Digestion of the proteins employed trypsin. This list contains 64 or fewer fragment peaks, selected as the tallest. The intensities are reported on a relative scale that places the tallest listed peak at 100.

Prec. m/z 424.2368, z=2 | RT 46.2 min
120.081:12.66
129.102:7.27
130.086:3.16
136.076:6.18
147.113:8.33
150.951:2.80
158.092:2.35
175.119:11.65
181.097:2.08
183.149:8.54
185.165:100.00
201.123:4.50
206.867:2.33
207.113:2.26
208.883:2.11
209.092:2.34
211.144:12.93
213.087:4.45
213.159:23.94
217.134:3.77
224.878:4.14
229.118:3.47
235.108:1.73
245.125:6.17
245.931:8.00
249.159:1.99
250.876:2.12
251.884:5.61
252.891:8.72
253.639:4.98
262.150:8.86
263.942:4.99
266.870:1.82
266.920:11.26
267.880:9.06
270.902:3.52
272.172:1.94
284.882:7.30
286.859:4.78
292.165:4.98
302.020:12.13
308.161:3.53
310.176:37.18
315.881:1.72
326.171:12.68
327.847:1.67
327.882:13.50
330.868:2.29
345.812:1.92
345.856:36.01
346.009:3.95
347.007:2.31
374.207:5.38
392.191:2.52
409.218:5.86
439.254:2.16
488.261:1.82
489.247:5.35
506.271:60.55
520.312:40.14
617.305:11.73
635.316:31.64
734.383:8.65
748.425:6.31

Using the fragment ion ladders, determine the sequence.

Precursor: m/z 424.2368; charge: 2+; neutral mass: 846.459 Da.

y series | from C-terminus | start H2O + H+ (19.018):
y1 175.119: +156.101 = R
y2 262.150: +87.031 = S
y3 409.218: +147.068 = F
y4 506.271: +97.053 = P
y5 635.316: +129.045 = E
y6 734.383: +99.067 = V
Mass difference, last y ion to MH+: 113.08 = L/I

b series, read from the N-terminus, starting from a proton (1.007):
b2 213.159: +212.152 = a gap that could be L/I + V
b4 439.254: +226.095 = a gap that could be E + P
End of the b ladder to MH+ - H2O: 390.20 = an unresolved gap

The peptide that matches is LVEPFSR, with a calculated mass of 846.460 Da. These steps cannot tell L from I.

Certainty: 99%
Matched peaks: 120.081 F immonium; 158.092 y1-NH3; 175.119 y1; 185.165 a2; 201.123 int VE-CO; 207.113 int FS-CO; 213.159 b2; 229.118 int VE; 235.108 int FS; 245.125 y2-NH3; 253.639 y4 2+; 262.150 y2; 308.161 int VEP-H2O; 326.171 int VEP; 392.191 y3-NH3; 409.218 y3; 439.254 b4; 488.261 y4-H2O; 489.247 y4-NH3; 506.271 y4; 617.305 y5-H2O; 635.316 y5; 734.383 y6